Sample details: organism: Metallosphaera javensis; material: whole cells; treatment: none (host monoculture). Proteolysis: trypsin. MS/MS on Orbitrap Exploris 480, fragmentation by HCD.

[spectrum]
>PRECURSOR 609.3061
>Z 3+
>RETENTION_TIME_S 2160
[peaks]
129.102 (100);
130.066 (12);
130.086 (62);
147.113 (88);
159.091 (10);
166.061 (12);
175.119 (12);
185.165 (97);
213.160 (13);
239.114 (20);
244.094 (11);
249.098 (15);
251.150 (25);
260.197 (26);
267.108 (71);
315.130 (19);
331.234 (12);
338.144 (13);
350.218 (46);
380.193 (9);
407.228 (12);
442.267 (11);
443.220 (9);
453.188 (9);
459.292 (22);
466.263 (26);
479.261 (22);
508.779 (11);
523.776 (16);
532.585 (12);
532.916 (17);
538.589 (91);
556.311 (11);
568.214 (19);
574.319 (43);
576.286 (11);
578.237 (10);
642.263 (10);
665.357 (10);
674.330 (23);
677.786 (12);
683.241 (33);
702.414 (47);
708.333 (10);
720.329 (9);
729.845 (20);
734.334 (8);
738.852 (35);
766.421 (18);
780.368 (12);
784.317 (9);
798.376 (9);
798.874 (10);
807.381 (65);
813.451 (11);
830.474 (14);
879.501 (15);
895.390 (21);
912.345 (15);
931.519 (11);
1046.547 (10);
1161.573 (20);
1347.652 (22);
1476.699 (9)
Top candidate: VIHEWDDTQKDQALK (near certain)
Modifications: none | Matched intensity: 83% | Backbone bonds with an ion: 14 of 14 | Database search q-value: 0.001 | Specificity: one end was not made by the enzyme | Order not shown by the fragments: none
Annotated peaks: y(1) 147.113, y(2) 260.197, y(3) 331.234, y(4) 459.292, y(5) 574.319, y(6) 702.414, y(7) 830.474, y(8) 931.519, y(8)²⁺ 466.263, y(9) 1046.547, y(9)²⁺ 523.776, y(10) 1161.573, y(11) 1347.652, y(11)²⁺ 674.330, y(12) 1476.699, y(12)²⁺ 738.852, y(13)²⁺ 807.381, y(13)³⁺ 538.589, y(14)³⁺ 576.286, b(2) 213.160, b(3) 350.218, b(4) 479.261, b(6) 780.368, b(7) 895.390, y(1)-H2O 129.102, y(1)-NH3 130.086, y(4)-NH3 442.267, y(5)-H2O 556.311, y(7)-NH3 813.451, y(7)-NH3²⁺ 407.228, y(12)-H2O²⁺ 729.845, y(13)-H2O²⁺ 798.376, y(13)-NH3²⁺ 798.874, a(2) 185.165, int(HE-CO) 239.114, int(DQ) 244.094, int(HE-H2O) 249.098, int(IH) 251.150, int(HE) 267.108, int(DQA) 315.130, int(IHE) 380.193, int(HEW) 453.188, int(HEWD) 568.214, imm W 159.091